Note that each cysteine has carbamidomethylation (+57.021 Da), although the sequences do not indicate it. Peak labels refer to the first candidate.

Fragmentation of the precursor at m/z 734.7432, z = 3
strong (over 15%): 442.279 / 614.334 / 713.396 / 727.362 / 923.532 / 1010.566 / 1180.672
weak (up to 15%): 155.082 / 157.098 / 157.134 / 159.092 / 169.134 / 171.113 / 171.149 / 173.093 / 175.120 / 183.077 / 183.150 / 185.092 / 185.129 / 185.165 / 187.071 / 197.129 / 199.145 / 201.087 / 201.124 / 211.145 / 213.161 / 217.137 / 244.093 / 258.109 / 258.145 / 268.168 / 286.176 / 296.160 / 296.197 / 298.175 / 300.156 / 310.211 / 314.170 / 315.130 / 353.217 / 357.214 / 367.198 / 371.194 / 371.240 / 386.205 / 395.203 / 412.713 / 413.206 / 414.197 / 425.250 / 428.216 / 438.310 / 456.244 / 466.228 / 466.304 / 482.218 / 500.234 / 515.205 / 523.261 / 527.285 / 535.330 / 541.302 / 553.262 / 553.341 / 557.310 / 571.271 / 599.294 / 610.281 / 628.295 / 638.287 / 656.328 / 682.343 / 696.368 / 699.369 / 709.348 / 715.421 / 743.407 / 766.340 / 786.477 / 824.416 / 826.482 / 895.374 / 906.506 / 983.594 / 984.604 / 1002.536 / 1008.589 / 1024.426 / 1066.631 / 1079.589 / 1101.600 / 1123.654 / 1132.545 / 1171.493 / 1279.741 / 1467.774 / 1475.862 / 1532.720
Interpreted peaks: 157.098 -> int. GV, 157.134 -> int. AI-CO, 169.134 -> int. VP-CO, 171.113 -> int. GL, 171.149 -> int. VV-CO, 173.093 -> a2, 175.120 -> y1, 183.077 -> b2-H2O, 183.150 -> int. PI-CO, 185.092 -> int. SP, 185.129 -> int. AI, 185.165 -> int. IV-CO, 187.071 -> int. AD, 197.129 -> int. VP, 199.145 -> int. VV, 201.087 -> b2, 201.124 -> int. LS, 211.145 -> int. PI, 213.161 -> int. IV, 244.093 -> int. DAG, 258.109 -> int. ADA, 258.145 -> int. GLS, 268.168 -> int. APV, 286.176 -> a3, 296.160 -> b3-H2O, 296.197 -> int. VPV, 298.175 -> int. LSP, 300.156 -> int. IAD, 310.211 -> int. PIV, 314.170 -> b3, 315.130 -> int. ADAG, 353.217 -> int. GVPV, 357.214 -> int. VGLS, 367.198 -> b4-H2O, 371.194 -> int. AIAD, 371.240 -> y3, 425.250 -> y4-NH3, 442.279 -> y4, 466.304 -> int. PVVGL, 500.234 -> b5, 553.262 -> b6-H2O, 557.310 -> y5, 571.271 -> b6, 610.281 -> b7-H2O, 614.334 -> y6, 628.295 -> b7, 696.368 -> y7-NH3, 699.369 -> a8, 709.348 -> b8-H2O, 713.396 -> y7, 727.362 -> b8, 824.416 -> b9, 826.482 -> y8, 906.506 -> y9-NH3, 923.532 -> y9, 1010.566 -> y10, 1123.654 -> y11, 1180.672 -> y12, 1279.741 -> y13, 1475.862 -> y15
Possible sequences:
  EAIADAGVPVVGLSPIVGDAPVR - 0.99
Mods: none
Calculated mass: 2201.2056 Da
Matched intensity: 81%
Bonds covered: 19 of 22
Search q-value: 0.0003
Protein match: Phosphoenolpyruvate transferase (cofD, A0ABY3Z5N9)
Order not fixed by the main ion series: E1-A2, A4-D5, P21-V22

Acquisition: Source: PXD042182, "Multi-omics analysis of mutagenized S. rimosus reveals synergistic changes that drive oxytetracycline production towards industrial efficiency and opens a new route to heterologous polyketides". The sample originates from Streptomyces rimosus subsp. rimosus. The sample: material: cells. Protein cleavage by trypsin. The measurements were made on Q Exactive HF. Multiply charged fragments may be listed at their singly charged m/z, since the data were charge-deconvoluted.